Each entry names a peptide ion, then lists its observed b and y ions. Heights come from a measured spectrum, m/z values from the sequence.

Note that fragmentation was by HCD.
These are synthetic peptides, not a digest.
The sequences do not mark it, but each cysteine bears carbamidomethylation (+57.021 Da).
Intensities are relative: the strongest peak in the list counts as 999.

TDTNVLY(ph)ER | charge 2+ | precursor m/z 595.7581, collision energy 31
175.119 | 100 [y(1)]
217.082 | 270 [b(2)]
304.162 | 70 [y(2)]
318.130 | 60 [b(3)]
380.175 | 10 [y(5) 2+]
432.173 | 70 [b(4)]
531.241 | 80 [b(5)]
547.191 | 400 [y(3)]
660.275 | 999 [y(4)]
759.344 | 390 [y(5)]
873.387 | 230 [y(6)]
974.434 | 220 [y(7)]
1089.461 | 30 [y(8)]

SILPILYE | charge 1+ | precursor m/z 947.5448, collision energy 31
201.123 | 899 [b(2)]
311.124 | 400 [y(2)]
314.207 | 490 [b(3)]
411.260 | 999 [b(4)]
424.208 | 350 [y(3)]
524.344 | 340 [b(5)]
634.345 | 629 [y(5)]

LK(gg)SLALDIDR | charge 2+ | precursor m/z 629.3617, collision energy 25
175.119 | 60 [y(1)]
290.146 | 20 [y(2)]
356.229 | 240 [b(2)]
403.230 | 70 [y(3)]
443.261 | 90 [b(3)]
518.257 | 80 [y(4)]
556.345 | 70 [b(4)]
572.820 | 200 [y(9) 2+]
627.382 | 70 [b(5)]
631.341 | 120 [y(5)]
702.378 | 200 [y(6)]
740.466 | 50 [b(6)]
815.462 | 170 [y(7)]
855.493 | 50 [b(7)]
902.494 | 999 [y(8)]
1083.604 | 20 [b(9)]

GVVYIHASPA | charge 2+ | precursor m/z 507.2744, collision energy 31
157.097 | 430 [b(2)]
187.108 | 999 [y(2)]
256.166 | 260 [b(3)]
274.140 | 50 [y(3)]
345.177 | 10 [y(4)]
370.708 | 20 [b(7) 2+]
419.229 | 50 [b(4)]
429.229 | 60 [y(8) 2+]
482.236 | 210 [y(5)]
532.313 | 20 [b(5)]
595.320 | 190 [y(6)]
669.372 | 60 [b(6)]
740.409 | 100 [b(7)]
758.383 | 350 [y(7)]
827.441 | 220 [b(8)]
857.452 | 280 [y(8)]

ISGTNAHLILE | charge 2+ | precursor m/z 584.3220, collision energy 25
148.060 | 440 [y(1)]
201.123 | 430 [b(2)]
258.145 | 20 [b(3)]
261.145 | 929 [y(2)]
359.193 | 40 [b(4)]
374.229 | 40 [y(3)]
397.711 | 100 [b(8) 2+]
454.253 | 340 [b(9) 2+]
473.235 | 10 [b(5)]
484.264 | 40 [y(9) 2+]
487.313 | 20 [y(4)]
510.795 | 360 [b(10) 2+]
527.780 | 80 [y(10) 2+]
544.273 | 10 [b(6)]
624.372 | 50 [y(5)]
681.331 | 80 [b(7)]
695.409 | 40 [y(6)]
794.416 | 250 [b(8)]
809.452 | 60 [y(7)]
907.500 | 999 [b(9)]
910.499 | 50 [y(8)]
967.521 | 490 [y(9)]
1020.584 | 280 [b(10)]
1054.553 | 490 [y(10)]

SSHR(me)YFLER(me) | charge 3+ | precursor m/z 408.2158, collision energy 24
175.071 | 80 [b(2)]
189.135 | 100 [y(1)]
241.627 | 60 [b(4) 2+]
312.130 | 10 [b(3)]
318.177 | 80 [y(2)]
323.159 | 80 [b(5) 2+]
396.693 | 80 [b(6) 2+]
431.261 | 230 [y(3)]
453.235 | 40 [b(7) 2+]
456.259 | 300 [y(6) 2+]
482.247 | 40 [b(4)]
517.756 | 30 [b(8) 2+]
524.788 | 999 [y(7) 2+]
568.304 | 330 [y(8) 2+]
578.330 | 120 [y(4)]
645.310 | 20 [b(5)]
741.393 | 60 [y(5)]
792.379 | 20 [b(6)]

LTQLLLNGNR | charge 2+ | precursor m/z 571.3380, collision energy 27
175.119 | 40 [y(1)]
215.139 | 200 [b(2)]
289.162 | 20 [y(2)]
343.198 | 390 [b(3)]
343.701 | 20 [y(6) 2+]
346.183 | 180 [y(3)]
456.282 | 350 [b(4)]
460.226 | 559 [y(4)]
464.272 | 260 [y(8) 2+]
514.796 | 140 [y(9) 2+]
569.366 | 170 [b(5)]
573.310 | 999 [y(5)]
682.450 | 50 [b(6)]
686.394 | 929 [y(6)]
796.493 | 20 [b(7)]
799.478 | 659 [y(7)]
927.537 | 420 [y(8)]
1028.585 | 70 [y(9)]

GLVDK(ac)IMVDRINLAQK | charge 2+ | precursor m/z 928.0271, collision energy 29
147.113 | 330 [y(1)]
171.113 | 320 [b(2)]
270.181 | 190 [b(3)]
275.171 | 539 [y(2)]
346.208 | 639 [y(3)]
385.208 | 300 [b(4)]
459.293 | 140 [y(4)]
555.314 | 500 [b(5)]
573.336 | 310 [y(5)]
585.321 | 60 [b(10) 2+]
668.398 | 260 [b(6)]
686.420 | 30 [y(6)]
698.884 | 60 [b(12) 2+]
735.927 | 380 [y(12) 2+]
755.427 | 140 [b(13) 2+]
793.440 | 310 [y(13) 2+]
799.438 | 160 [b(7)]
842.521 | 380 [y(7)]
842.974 | 310 [y(14) 2+]
898.507 | 50 [b(8)]
957.548 | 320 [y(8)]
1013.534 | 140 [b(9)]
1056.616 | 410 [y(9)]
1169.635 | 170 [b(10)]
1187.656 | 999 [y(10)]
1282.719 | 160 [b(11)]
1300.741 | 440 [y(11)]
1396.762 | 190 [b(12)]
1509.846 | 180 [b(13)]
1580.883 | 400 [b(14)]
1585.873 | 160 [y(13)]
1708.941 | 40 [b(15)]

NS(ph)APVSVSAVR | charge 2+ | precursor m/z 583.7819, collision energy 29
175.119 | 30 [y(1)]
282.049 | 40 [b(2)]
345.224 | 10 [y(3)]
353.086 | 20 [b(3)]
407.743 | 190 [y(8) 2+]
432.257 | 80 [y(4)]
443.261 | 10 [y(9) 2+]
531.325 | 60 [y(5)]
618.357 | 200 [y(6)]
717.425 | 90 [y(7)]
814.478 | 999 [y(8)]
885.515 | 60 [y(9)]